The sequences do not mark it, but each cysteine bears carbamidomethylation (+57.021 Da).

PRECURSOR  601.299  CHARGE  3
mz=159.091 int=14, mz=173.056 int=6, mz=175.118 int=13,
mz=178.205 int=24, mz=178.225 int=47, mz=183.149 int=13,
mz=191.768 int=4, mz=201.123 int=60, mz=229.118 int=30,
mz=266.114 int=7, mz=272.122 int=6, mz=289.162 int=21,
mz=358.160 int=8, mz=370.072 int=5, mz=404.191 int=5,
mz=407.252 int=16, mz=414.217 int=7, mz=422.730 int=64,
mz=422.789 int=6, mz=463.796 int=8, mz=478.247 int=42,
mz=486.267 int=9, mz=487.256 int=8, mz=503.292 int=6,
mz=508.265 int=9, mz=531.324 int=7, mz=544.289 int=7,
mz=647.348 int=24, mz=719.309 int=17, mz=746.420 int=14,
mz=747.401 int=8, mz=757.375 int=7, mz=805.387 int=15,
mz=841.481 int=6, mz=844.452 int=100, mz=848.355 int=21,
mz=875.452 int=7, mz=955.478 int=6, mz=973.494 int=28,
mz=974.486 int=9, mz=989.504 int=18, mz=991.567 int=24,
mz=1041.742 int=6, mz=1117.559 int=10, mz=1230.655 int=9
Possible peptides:
1. DGVWNLQNEVTK[GG]ER | 0.99
PTMs: a diglycine remnant of ubiquitin on K12 | Formula: C76H120N24O27 | Monoisotopic mass: 1800.8755 Da | Intensity explained: 18% | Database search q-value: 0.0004 | From protein: Pre-mRNA-processing-splicing factor 8 (PRPF8, Q6P2Q9) | Protein positions: 1211-1224 | Organism: Homo sapiens
Assigned peaks:
mz=159.091 int=14 [immonium W], mz=173.056 int=6 [b2], mz=175.118 int=13 [y1],
mz=178.205 int=24 [?], mz=178.225 int=47 [?], mz=183.149 int=13 [?],
mz=191.768 int=4 [?], mz=201.123 int=60 [?], mz=229.118 int=30 [?],
mz=266.114 int=7 [?], mz=272.122 int=6 [b3], mz=289.162 int=21 [?],
mz=358.160 int=8 [?], mz=370.072 int=5 [?], mz=404.191 int=5 [?],
mz=407.252 int=16 [?], mz=414.217 int=7 [?], mz=422.730 int=64 [?],
mz=422.789 int=6 [?], mz=463.796 int=8 [?], mz=478.247 int=42 [?],
mz=486.267 int=9 [?], mz=487.256 int=8 [?], mz=503.292 int=6 [?],
mz=508.265 int=9 [?], mz=531.324 int=7 [?], mz=544.289 int=7 [?],
mz=647.348 int=24 [y4], mz=719.309 int=17 [?], mz=746.420 int=14 [y5],
mz=747.401 int=8 [?], mz=757.375 int=7 [y11-NH3(2+)], mz=805.387 int=15 [b13-H2O(2+)],
mz=841.481 int=6 [?], mz=844.452 int=100 [?], mz=848.355 int=21 [?],
mz=875.452 int=7 [y6], mz=955.478 int=6 [?], mz=973.494 int=28 [?],
mz=974.486 int=9 [?], mz=989.504 int=18 [y7], mz=991.567 int=24 [?],
mz=1041.742 int=6 [?], mz=1117.559 int=10 [y8], mz=1230.655 int=9 [y9]

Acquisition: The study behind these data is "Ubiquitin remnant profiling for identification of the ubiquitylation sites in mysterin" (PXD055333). Origin (species): Homo sapiens. The sample: strain: HEK293T; material: cells; genotype: mysterin RZ finger mutant (H4509A) overexpression; extract: K-ε-GG ubiquitin remnant peptide enrichment. Protein digestion was performed with trypsin. The instrument was Orbitrap Fusion Lumos, and the fragmentation method was HCD.